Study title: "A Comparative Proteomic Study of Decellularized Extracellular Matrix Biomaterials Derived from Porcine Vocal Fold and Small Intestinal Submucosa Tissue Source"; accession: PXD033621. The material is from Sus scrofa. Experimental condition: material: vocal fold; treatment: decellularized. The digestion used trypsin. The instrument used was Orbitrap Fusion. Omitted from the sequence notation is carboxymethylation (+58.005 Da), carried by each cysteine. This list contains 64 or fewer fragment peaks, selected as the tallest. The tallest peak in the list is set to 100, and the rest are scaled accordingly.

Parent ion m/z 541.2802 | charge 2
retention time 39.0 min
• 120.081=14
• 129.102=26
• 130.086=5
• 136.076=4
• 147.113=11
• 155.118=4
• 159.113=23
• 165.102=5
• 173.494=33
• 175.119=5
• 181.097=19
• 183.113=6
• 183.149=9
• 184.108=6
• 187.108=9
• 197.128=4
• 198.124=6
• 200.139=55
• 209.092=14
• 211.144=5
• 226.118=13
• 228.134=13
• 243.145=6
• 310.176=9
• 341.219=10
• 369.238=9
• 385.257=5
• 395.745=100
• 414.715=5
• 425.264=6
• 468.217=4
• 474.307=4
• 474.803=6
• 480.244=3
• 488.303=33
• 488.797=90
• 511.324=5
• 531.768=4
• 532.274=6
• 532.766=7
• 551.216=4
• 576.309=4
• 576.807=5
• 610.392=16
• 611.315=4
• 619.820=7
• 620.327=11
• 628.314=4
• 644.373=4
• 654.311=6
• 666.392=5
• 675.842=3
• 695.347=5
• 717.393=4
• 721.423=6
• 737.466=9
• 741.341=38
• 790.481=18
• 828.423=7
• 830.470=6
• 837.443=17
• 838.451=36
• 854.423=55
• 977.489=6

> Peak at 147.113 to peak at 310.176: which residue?
The two peaks differ by 163.063; this matches tyrosine (Y), residue mass 163.063.

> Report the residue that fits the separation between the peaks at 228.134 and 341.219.
The gap comes to 113.085. The residue that fits is leucine or isoleucine (L/I), residue mass 113.084.

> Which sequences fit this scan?
NLLSNTEYK (very high, 99%)

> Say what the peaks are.
854.423 -> y7, 200.139 -> a2, 741.341 -> y6, 129.102 -> y1-H2O, 228.134 -> b2, 147.113 -> y1, 341.219 -> b3, 310.176 -> y2, 532.766 -> precursor-NH3^2+, 654.311 -> y5, 532.274 -> precursor-H2O^2+, 130.086 -> y1-NH3, 136.076 -> Y immonium

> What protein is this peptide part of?
Collagen alpha-1(XIV) chain (A0A480LFD9), residues 816 to 824; number of other genes with the same peptide: 29.

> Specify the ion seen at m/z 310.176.
Identity of m/z 310.176: y2 - the last 2 residues (YK), charge 1+.

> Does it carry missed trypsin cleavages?
No missed sites.

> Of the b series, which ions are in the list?
b2 and b3.